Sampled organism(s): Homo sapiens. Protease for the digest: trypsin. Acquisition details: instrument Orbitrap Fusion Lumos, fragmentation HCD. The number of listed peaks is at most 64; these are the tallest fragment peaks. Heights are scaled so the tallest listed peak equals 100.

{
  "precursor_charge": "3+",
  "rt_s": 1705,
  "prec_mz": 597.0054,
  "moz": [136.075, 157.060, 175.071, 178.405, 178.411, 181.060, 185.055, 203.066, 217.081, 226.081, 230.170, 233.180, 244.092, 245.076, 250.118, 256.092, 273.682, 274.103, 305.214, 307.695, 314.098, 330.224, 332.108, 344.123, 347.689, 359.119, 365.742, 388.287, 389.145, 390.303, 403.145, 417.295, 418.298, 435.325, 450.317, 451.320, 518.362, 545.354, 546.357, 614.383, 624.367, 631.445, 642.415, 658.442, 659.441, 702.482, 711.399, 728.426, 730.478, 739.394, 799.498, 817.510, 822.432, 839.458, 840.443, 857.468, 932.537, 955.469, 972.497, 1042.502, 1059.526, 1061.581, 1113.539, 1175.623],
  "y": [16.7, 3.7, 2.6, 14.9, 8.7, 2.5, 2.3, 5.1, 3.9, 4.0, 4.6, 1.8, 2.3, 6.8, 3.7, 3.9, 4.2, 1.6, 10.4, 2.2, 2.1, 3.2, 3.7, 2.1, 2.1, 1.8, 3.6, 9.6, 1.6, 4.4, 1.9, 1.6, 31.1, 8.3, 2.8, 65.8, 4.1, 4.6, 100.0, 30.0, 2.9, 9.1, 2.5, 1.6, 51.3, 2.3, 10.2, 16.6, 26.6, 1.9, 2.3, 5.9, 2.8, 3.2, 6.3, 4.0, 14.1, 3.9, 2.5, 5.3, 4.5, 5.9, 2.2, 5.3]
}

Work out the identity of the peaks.
451.320: y1+ +K(+304.21), 614.383: y2+ +Y, 307.695: y2++, 728.426: y3+ +N, 857.468: y4+ +E, 972.497: y5+ +D, 1059.526: y6+ +S, 418.298: b1+ +(+304.21)-L, 546.357: b2+ +Q, 659.441: b3+ +I, 730.478: b4+ +A, 817.510: b5+ +S, 932.537: b6+ +D, 1061.581: b7+ +E, 1175.623: b8+ +N, 711.399: y3-NH3+, 839.458: y4-H2O+, 840.443: y4-NH3+, 955.469: y5-NH3+, 1042.502: y6-NH3+, 1113.539: y7-NH3+, 642.415: b3-NH3+, 799.498: b5-H2O+, 390.303: a1+, 518.362: a2+, 631.445: a3+, 702.482: a4+, 175.071: internal SD-CO, 185.055: internal SD-H2O, 203.066: internal SD, 217.081: internal DE-CO, 226.081: internal EN-H2O, 244.092: internal EN, 245.076: internal DE, 256.092: internal ASD-H2O, 274.103: internal ASD, 314.098: internal SDE-H2O, 332.108: internal SDE, 359.119: internal DEN, 403.145: internal ASDE, 136.075: immonium Y, 305.214: intact tag

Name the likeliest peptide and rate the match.
(+304.21)-LQIASDENYK(+304.21) [almost certain, 99%]

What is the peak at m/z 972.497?
The signal at m/z 972.497 is annotated y5+: the last 5 residues (DENYK), charge 1+.

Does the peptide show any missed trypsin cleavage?
It has none.